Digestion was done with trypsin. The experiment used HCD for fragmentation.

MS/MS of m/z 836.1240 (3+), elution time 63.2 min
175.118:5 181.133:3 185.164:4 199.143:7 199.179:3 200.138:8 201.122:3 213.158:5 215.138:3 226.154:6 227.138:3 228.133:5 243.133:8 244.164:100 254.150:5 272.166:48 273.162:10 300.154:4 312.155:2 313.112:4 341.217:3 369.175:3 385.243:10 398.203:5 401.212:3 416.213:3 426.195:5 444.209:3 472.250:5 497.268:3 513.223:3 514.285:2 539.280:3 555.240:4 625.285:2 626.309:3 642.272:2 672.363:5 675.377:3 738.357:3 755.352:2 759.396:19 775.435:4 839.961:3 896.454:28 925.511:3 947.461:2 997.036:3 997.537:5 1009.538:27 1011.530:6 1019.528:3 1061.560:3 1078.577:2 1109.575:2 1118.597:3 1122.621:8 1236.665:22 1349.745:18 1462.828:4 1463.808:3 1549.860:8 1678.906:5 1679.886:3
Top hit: (+57.02)-TLLEGSGLESIINIIHSSLAEPR [moderate, 70%] / other [very weak, 30%]
Annotation: 244.164 (a2), 896.454 (y8), 1009.538 (y9), 1236.665 (y11), 759.396 (y7), 1349.745 (y12), 385.243 (b3), 1549.860 (y14), 243.133 (internal LE), 200.138 (internal IN-CO), 1122.621 (y10), 175.118 (y1), 672.363 (y6), 997.537 (y19^2 isotope), 472.250 (y4), 228.133 (internal IN), 254.150 (b2-H2O), 1678.906 (y15), 775.435 (y14^2), 300.154 (internal LEG), 1462.828 (y13), 401.212 (y3), 839.961 (y15^2), 215.138 (internal LE-CO), 341.217 (internal IIN), 1061.560 (y20^2), 997.036 (y19^2), 675.377 (y12^2), 201.122 (internal SI), 1109.575 (b21-NH3^2), 514.285 (b4)